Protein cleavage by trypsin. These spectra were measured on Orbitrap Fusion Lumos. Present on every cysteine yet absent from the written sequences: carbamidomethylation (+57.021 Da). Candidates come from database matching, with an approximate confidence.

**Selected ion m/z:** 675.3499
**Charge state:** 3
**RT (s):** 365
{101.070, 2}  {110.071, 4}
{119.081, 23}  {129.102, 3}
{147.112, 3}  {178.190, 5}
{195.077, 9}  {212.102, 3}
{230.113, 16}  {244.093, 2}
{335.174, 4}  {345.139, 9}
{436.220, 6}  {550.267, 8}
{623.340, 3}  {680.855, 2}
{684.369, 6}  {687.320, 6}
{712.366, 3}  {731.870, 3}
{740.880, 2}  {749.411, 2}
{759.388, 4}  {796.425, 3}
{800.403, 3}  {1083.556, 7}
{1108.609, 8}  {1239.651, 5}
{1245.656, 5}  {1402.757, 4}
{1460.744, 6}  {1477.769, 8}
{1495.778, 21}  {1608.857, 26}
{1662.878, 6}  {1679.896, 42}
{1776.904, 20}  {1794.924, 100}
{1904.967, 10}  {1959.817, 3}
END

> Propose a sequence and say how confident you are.
TQDALQQRPSVLHNTGMK
Confidence in the match: very high, 99%

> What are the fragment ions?
101.070 [immonium Q] | 110.071 [immonium H] | 129.102 [y1-H2O] | 147.112 [y1] | 212.102 [b2-H2O] | 230.113 [b2] | 244.093 [int(QD)] | 335.174 [y3] | 345.139 [b3] | 436.220 [y4] | 550.267 [y5] | 684.369 [y12++] | 687.320 [y6] | 796.425 [y14-NH3++] | 800.403 [y7] | 1083.556 [y10] | 1239.651 [y11] | 1477.769 [y13-H2O] | 1495.778 [y13] | 1608.857 [y14] | 1662.878 [y15-NH3] | 1679.896 [y15] | 1776.904 [y16-H2O] | 1794.924 [y16] | 1904.967 [y17-H2O]